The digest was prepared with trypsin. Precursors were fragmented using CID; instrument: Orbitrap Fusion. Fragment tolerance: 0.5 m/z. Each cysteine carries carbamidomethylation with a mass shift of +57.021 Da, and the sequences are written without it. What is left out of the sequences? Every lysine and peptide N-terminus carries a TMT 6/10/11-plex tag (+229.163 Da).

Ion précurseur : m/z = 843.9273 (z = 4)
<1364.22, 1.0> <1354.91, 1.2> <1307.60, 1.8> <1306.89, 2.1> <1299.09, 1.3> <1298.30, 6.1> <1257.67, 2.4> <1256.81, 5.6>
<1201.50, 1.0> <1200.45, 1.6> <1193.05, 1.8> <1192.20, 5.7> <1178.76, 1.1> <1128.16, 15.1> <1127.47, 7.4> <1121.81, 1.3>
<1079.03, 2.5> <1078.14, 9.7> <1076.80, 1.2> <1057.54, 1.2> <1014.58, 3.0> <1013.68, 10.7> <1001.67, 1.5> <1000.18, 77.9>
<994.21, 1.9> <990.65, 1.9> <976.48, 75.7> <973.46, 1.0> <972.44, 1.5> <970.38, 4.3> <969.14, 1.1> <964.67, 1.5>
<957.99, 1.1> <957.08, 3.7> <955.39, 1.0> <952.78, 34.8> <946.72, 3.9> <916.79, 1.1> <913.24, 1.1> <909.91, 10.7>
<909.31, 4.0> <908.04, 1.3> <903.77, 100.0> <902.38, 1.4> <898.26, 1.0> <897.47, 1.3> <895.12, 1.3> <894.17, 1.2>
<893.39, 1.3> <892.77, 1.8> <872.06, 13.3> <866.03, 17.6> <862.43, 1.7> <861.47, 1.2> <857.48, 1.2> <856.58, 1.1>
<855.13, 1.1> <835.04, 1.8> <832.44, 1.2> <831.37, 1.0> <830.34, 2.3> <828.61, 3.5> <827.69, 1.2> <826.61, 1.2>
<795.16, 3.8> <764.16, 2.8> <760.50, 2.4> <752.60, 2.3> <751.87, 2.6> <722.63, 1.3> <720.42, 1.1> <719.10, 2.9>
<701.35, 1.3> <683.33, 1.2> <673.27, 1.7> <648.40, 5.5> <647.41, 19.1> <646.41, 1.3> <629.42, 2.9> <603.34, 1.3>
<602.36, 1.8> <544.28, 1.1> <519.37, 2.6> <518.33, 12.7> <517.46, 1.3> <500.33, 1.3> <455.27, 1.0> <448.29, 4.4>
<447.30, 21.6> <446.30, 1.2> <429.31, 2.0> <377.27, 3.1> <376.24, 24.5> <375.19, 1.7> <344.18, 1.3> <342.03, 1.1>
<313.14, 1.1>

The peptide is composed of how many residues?
It contains 25 residues.

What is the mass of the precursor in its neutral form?
Applying (m/z − 1.00728) × 4 yields 3371.680 Da.

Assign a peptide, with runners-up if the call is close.
SFPSYYTSHVQEEQIEVEETIEAAK
Probability: 99%

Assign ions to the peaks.
- y1, 376.24
- y1 isotope, 377.27
- y2, 447.30
- y2 isotope, 448.29
- y3, 518.33
- y3 isotope, 519.37
- y4-18, 629.42
- y4, 647.41
- y5, 760.50
- y12(2+), 795.16
- b12(2+), 828.61
- b14(2+), 957.08
- b15(2+), 1013.68
- b16(2+), 1078.14
- b17(2+), 1127.47
- b18(2+), 1192.20
- b19(2+), 1256.81

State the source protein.
Neurofilament light polypeptide (NEFL, P07196), residues 438 to 462.

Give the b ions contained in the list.
b12, b14, b15, b16, b17, b18 and b19.